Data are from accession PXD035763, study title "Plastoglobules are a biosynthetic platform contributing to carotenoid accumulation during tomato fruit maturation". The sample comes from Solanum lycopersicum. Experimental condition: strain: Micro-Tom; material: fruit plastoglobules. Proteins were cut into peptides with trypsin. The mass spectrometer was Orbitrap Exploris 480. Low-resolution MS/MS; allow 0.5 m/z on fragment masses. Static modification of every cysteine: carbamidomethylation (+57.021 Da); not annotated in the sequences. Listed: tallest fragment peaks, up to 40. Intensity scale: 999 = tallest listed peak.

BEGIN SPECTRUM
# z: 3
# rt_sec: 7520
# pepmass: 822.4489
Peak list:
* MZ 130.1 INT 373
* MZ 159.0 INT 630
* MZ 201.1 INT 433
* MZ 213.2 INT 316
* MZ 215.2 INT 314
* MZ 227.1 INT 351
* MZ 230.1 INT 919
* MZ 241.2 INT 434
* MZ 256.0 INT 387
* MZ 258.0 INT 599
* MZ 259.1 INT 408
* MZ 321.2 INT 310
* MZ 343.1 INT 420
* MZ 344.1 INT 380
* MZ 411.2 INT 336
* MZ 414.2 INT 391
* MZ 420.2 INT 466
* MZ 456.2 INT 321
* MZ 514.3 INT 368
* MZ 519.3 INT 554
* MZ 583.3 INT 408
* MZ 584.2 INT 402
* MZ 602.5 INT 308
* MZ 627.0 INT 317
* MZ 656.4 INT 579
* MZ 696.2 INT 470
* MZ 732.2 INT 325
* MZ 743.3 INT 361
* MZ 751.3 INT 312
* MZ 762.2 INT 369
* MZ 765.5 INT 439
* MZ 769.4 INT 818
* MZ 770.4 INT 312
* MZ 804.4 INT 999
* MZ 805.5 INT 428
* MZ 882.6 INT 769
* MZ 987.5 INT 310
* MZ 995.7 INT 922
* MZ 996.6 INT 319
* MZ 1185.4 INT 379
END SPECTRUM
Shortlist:
  WAIDNLIEEGDTIIIIHVVSSK (confidence 90%)
Modified residues: none
Chemical formula: C112H181N27O35
Calculated mass: 2464.3213 Da
Precursor error: +1.4 ppm
Share of listed intensity explained: 42%
Cleavages seen: 8 of 21
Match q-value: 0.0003
Source protein: UspA domain-containing protein (LOC101265425, A0A3Q7FXR6)
Protein's organism: Solanum lycopersicum
Peak labels:
ion	m/z
y3+	321.2
y4+	420.2
y5+	519.3
y6+	656.4
y7+	769.4
y8+	882.6
y9+	995.7
b2+	258.0
a2+	230.1
a3+	343.1
imm. W	159.0
y7+ isotope	770.4
y9+ isotope	996.6